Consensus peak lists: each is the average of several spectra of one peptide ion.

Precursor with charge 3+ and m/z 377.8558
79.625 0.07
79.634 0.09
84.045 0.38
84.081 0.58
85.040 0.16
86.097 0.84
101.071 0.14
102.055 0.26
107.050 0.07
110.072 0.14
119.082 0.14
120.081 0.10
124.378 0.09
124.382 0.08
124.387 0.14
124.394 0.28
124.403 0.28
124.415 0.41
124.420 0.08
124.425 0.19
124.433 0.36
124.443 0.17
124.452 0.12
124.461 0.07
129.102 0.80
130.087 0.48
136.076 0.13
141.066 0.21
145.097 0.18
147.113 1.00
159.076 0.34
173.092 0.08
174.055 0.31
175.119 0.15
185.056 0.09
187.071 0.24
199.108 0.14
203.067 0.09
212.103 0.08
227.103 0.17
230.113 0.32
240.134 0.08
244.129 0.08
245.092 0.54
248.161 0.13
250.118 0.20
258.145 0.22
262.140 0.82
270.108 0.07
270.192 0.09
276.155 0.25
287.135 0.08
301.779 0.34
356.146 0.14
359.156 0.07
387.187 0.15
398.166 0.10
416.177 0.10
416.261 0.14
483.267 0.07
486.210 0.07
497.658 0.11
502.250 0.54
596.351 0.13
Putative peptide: GETQLTPEEK
Chance of being right: 99%
Mods: none
Theoretical neutral mass: 1130.5455 Da
Intensity explained: 46%
Source protein: DNA-directed RNA polymerase subunit beta (rpoB, P0A8V2)
Residues: 891-900
Organism: Escherichia coli
What each peak is:
* 84.045 = Imm-E-H2O
* 84.081 = Imm-K-NH3
* 86.097 = Imm-L/I
* 101.071 = Imm-Q
* 102.055 = Imm-E
* 129.102 = y1-H2O
* 130.087 = y1-NH3
* 147.113 = y1
* 159.076 = a2
* 187.071 = b2
* 258.145 = y2-H2O
* 270.108 = b3-H2O
* 276.155 = y2
* 356.146 = internal PEE
* 359.156 = internal ETQ
* 387.187 = y3-H2O
* 398.166 = b4-H2O
* 416.177 = b4
* 502.250 = y4

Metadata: This one is from Escherichia coli. Fragmentation used: HCD.